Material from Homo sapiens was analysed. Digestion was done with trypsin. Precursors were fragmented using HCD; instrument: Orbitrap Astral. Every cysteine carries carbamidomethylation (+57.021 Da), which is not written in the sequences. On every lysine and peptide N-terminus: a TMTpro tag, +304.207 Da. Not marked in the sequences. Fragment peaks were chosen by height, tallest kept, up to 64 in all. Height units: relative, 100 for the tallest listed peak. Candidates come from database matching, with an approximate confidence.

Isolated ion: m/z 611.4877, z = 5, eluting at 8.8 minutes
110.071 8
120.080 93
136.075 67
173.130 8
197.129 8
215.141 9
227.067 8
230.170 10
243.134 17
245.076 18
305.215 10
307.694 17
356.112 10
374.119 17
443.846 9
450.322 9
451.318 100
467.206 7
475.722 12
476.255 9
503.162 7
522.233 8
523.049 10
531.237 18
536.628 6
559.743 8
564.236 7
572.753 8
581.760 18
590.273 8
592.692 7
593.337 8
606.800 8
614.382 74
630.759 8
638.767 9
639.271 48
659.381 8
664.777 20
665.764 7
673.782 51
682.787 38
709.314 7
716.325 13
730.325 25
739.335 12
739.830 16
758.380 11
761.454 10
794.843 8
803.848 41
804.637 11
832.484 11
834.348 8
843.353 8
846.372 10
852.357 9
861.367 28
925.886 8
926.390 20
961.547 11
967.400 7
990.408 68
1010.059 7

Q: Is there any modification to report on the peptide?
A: No modifications to list.

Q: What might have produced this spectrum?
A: ECDHSQTDSLEDEEIEAFYK
Estimated confidence: high

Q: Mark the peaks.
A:
451.318	y1
120.080	imm. F
614.382	y2
990.408	b14^2
136.075	imm. Y
673.782	b9-H2O^2
639.271	b8^2
803.848	b11^2
682.787	b9^2
861.367	b12^2
730.325	b10-H2O^2
531.237	b6^2
245.076	ED internal
581.760	b7^2
374.119	EDE internal
307.694	y2^2
243.134	LE internal
739.830	b10^2 13C
739.335	b10^2
832.484	y4
761.454	y3
846.372	b4
305.215	cleaved tag
852.357	b12-H2O^2
215.141	LE-CO internal
593.337	y7-H2O^2
522.233	b6-H2O^2
794.843	b11-H2O^2
630.759	b8-NH3^2
110.071	imm. H
572.753	b7-H2O^2
227.067	ED-H2O internal
925.886	b13^2
503.162	EDEE internal
467.206	b5^2
709.314	b3

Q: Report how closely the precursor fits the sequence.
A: Taking 611.4894 as the calculated m/z, the error equals -2.7 ppm.